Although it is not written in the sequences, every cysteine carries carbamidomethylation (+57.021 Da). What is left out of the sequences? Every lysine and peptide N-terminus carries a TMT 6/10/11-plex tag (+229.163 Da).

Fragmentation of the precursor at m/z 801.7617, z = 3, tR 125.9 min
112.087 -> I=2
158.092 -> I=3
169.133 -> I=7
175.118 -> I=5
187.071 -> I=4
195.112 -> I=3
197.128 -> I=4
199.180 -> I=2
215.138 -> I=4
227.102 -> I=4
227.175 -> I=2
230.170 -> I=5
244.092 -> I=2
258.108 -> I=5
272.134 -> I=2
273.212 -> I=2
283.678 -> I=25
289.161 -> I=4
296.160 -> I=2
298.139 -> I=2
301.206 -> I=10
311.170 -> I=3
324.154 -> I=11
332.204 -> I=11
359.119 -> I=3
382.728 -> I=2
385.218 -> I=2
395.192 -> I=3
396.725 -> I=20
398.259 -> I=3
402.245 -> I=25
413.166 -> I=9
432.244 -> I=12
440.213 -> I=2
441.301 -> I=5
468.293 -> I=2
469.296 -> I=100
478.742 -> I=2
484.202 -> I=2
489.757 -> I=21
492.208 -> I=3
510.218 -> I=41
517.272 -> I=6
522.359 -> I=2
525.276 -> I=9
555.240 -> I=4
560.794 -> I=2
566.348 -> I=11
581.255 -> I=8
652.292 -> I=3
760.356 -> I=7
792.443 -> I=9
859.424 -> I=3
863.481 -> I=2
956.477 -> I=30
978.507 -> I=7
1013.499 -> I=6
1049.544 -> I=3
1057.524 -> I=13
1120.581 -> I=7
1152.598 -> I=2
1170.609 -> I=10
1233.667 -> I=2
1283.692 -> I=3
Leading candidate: APAPPEADAALLTPVNEDLGGR
Probability: 99%
PTMs: only the fixed ones | Calculated monoisotopic mass: 2402.2644 Da | Error: -0.5 ppm | Matched intensity: 77% | Bond coverage: 18 of 21 | Residues whose order the peaks leave open: P5-E6, N16-E17
Ions assigned:
* 112.09 = R-NH3 immonium
* 158.09 = y1-NH3
* 169.13 = internal PV-CO
* 175.12 = y1
* 187.07 = internal AD
* 195.11 = internal PP
* 197.13 = internal PV
* 199.18 = internal LL-CO
* 215.14 = internal LT
* 227.10 = internal PE
* 227.18 = internal LL
* 230.17 = intact tag
* 244.09 = internal NE
* 258.11 = internal ADA
* 272.13 = y3-NH3
* 273.21 = a1
* 289.16 = y3
* 298.14 = internal PEA
* 301.21 = b1
* 311.17 = internal PVN
* 324.15 = internal PPE
* 359.12 = internal NED
* 385.22 = y4-NH3
* 395.19 = internal APPE
* 398.26 = b2
* 402.25 = y4
* 413.17 = internal PEAD
* 440.21 = internal PVNE
* 441.30 = a3
* 469.30 = b3
* 478.74 = y9++
* 484.20 = internal PEADA
* 510.22 = internal PPEAD
* 517.27 = y5
* 555.24 = internal PVNED
* 566.35 = b4
* 581.26 = internal PPEADA
* 760.36 = y7
* 792.44 = b6
* 859.42 = y8
* 863.48 = b7
* 956.48 = y9
* 978.51 = b8
* 1049.54 = b9
* 1057.52 = y10
* 1120.58 = b10
* 1152.60 = y11-H2O
* 1170.61 = y11
* 1233.67 = b11
* 1283.69 = y12

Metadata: Sample origin: Mus musculus. The sample: material: primary lung fibroblasts; tmt channels: control, hypoosmotic, hyperosmotic, low temperature, high temperature (duplicates) mixed in one run. Proteolysis was carried out with trypsin. Data were collected with HCD fragmentation on Q Exactive.